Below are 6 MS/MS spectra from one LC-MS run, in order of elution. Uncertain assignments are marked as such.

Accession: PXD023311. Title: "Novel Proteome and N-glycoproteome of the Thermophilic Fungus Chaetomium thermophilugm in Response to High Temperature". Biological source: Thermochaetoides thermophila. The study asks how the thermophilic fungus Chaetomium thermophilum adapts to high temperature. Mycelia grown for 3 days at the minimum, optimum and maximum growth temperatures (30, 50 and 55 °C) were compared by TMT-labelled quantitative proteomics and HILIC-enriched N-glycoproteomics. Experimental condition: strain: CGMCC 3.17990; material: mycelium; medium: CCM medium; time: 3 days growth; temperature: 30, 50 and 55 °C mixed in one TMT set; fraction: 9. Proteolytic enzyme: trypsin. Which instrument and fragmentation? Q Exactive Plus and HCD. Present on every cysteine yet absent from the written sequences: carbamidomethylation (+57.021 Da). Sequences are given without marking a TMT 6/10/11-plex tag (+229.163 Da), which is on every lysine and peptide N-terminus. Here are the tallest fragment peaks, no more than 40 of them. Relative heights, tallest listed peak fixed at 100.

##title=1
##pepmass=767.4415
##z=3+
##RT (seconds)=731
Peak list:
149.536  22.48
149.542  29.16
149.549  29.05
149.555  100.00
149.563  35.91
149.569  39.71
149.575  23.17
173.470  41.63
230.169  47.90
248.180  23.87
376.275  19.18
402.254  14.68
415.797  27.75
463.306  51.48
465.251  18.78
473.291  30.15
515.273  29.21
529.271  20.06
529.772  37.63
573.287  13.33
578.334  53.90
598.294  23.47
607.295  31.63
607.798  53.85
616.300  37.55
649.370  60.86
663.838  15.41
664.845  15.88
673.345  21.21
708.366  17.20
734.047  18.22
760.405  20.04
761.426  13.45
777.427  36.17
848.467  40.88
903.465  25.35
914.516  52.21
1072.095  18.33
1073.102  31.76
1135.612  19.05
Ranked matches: {"TAAPAANASAASAADKPK": "90%"}
Mods: only the fixed ones
Molecular formula: C91[13C]12H173N24[15N]3O31
Precursor error: -3.4 ppm
From protein: Uncharacterized protein (CTHT_0021640, G0S3L0)
Protein's organism: Chaetomium thermophilum
Residues whose order the peaks leave open: T1-A2, P4-D15, K16-P17
What each peak is:
376.275 → y(1)
415.797 → y(3) 2+
402.254 → b(2)
473.291 → b(3)
230.169 → intact tag

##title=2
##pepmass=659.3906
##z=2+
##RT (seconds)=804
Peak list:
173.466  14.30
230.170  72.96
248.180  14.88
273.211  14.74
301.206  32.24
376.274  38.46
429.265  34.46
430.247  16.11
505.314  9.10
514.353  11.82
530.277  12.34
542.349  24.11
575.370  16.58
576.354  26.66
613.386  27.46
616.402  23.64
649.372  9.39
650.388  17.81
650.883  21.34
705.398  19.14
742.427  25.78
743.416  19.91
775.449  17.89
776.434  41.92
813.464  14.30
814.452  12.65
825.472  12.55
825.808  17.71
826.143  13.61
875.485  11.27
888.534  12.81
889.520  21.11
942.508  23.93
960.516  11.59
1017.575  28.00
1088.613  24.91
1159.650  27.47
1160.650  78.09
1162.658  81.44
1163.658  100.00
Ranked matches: {"EALAQAEK": "65%", "AELAQAEK": "30%"}
The order of two neighbouring residues is in doubt.
What each peak is (first sequence):
376.274 → y(1)
505.314 → y(2)
576.354 → y(3)
775.449 → y(5)
888.534 → y(6)
430.247 → b(2)
742.427 → b(5)
813.464 → b(6)
942.508 → b(7)
650.388 → precursor-H2O 2+
650.883 → precursor-NH3 2+
230.170 → intact tag

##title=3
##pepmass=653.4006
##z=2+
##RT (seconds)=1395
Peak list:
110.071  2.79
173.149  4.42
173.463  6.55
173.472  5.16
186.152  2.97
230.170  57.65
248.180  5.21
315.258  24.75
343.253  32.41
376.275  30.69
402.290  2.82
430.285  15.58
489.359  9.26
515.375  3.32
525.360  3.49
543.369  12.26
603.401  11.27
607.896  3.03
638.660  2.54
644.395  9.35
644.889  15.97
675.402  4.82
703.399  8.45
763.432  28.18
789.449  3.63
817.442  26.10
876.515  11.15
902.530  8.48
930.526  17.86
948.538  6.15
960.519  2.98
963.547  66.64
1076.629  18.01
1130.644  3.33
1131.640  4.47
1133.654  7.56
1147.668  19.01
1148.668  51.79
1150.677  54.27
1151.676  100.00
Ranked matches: {"ISLCNIK": "99%"}
Mods: only the fixed ones
Molecular formula: C52[13C]8H106N12[15N]2O15S
Precursor error: -1.9 ppm
From protein: ATP-dependent RNA helicase DED1 (CTHT_0065070, G0SG53)
Protein's organism: Chaetomium thermophilum
Residues whose order the peaks leave open: none
What each peak is:
376.275 → y(1)
489.359 → y(2)
603.401 → y(3)
763.432 → y(4)
876.515 → y(5)
963.547 → y(6)
343.253 → b(1)
430.285 → b(2)
543.369 → b(3)
703.399 → b(4)
817.442 → b(5)
930.526 → b(6)
525.360 → b(3)-H2O
315.258 → a(1)
402.290 → a(2)
515.375 → a(3)
675.402 → a(4)
789.449 → a(5)
902.530 → a(6)
644.395 → precursor-H2O 2+
644.889 → precursor-NH3 2+
230.170 → intact tag

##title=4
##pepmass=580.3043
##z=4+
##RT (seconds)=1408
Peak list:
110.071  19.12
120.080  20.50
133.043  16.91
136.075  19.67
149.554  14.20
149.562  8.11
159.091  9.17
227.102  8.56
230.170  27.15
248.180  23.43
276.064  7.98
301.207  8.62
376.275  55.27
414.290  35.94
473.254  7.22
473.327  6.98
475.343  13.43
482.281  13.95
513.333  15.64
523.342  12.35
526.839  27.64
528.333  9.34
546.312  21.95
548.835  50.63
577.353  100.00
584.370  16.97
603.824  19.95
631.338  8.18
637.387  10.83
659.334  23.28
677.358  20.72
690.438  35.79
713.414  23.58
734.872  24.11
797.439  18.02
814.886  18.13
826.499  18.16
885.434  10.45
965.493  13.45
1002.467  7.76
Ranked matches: {"AIYICDFDGAHLEAHK": "99%"}
Mods: only the fixed ones
Molecular formula: C99[13C]8H162N24[15N]2O29S
Precursor error: -2.1 ppm
From protein: Uncharacterized protein (CTHT_0001660, G0RZ45)
Protein's organism: Chaetomium thermophilum
Residues whose order the peaks leave open: G9-A10
What each peak is:
376.275 → y(1)
513.333 → y(2)
584.370 → y(3)
713.414 → y(4)
826.499 → y(5)
482.281 → y(6) 2+
546.312 → y(8) 2+
603.824 → y(9) 2+
677.358 → y(10) 2+
734.872 → y(11) 2+
814.886 → y(12) 2+
301.207 → b(1)
414.290 → b(2)
577.353 → b(3)
690.438 → b(4)
965.493 → b(6)
276.064 → int(CD)
110.071 → immonium H
120.080 → immonium F
133.043 → immonium C(cam)
136.075 → immonium Y
230.170 → intact tag

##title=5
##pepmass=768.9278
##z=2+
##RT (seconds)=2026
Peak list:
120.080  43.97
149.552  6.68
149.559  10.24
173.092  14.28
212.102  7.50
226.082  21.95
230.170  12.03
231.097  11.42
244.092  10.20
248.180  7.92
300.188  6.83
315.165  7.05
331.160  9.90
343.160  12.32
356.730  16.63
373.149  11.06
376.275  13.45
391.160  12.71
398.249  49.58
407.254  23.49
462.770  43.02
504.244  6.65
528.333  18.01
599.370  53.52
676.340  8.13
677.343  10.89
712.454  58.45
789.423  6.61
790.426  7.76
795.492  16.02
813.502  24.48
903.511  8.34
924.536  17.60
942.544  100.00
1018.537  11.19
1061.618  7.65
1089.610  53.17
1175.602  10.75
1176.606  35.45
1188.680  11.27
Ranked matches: {"AVQAITEFVGTAT": "99%"}
Mods: only the fixed ones
Molecular formula: C66[13C]4H114N15[15N]O22
Precursor error: +0.8 ppm
From protein: Protein BCP1 (CTHT_0034510, G0S6D3)
Protein's organism: Chaetomium thermophilum
Residues whose order the peaks leave open: A1-Q3, G10-T13
What each peak is:
528.333 → b(3)
599.370 → b(4)
712.454 → b(5)
813.502 → b(6)
942.544 → b(7)
1089.610 → b(8)
1188.680 → b(9)
173.092 → y(2)-H2O
331.160 → y(4)-H2O
795.492 → b(6)-H2O
924.536 → b(7)-H2O
1061.618 → a(8)
231.097 → int(TE)
120.080 → immonium F
230.170 → intact tag

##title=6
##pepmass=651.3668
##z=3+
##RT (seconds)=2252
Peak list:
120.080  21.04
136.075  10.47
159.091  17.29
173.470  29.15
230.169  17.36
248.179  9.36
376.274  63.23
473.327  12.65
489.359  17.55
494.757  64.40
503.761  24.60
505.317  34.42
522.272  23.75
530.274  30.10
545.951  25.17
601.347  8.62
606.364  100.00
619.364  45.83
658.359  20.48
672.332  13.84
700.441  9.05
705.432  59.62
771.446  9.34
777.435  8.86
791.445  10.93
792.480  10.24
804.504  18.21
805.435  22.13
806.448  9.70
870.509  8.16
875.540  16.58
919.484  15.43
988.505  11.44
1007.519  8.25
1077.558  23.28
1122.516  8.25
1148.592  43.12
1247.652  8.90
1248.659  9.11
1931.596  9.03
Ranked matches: {"FLEWNSAAVVTEK": "99%"}
Mods: only the fixed ones
Molecular formula: C85[13C]8H144N18[15N]2O25
Precursor error: -1.8 ppm
From protein: Cystathionine beta-synthase (CTHT_0022050, G0S402)
Protein's organism: Chaetomium thermophilum
Residues whose order the peaks leave open: F1-E3, S6-A7
What each peak is:
376.274 → y(1)
505.317 → y(2)
606.364 → y(3)
705.432 → y(4)
804.504 → y(5)
875.540 → y(6)
619.364 → b(3)
805.435 → b(4)
919.484 → b(5)
1077.558 → b(7)
1148.592 → b(8)
1247.652 → b(9)
658.359 → y(10)-H2O 2+
988.505 → b(6)-H2O
120.080 → immonium F
159.091 → immonium W
230.169 → intact tag
1248.659 → b(9) M+1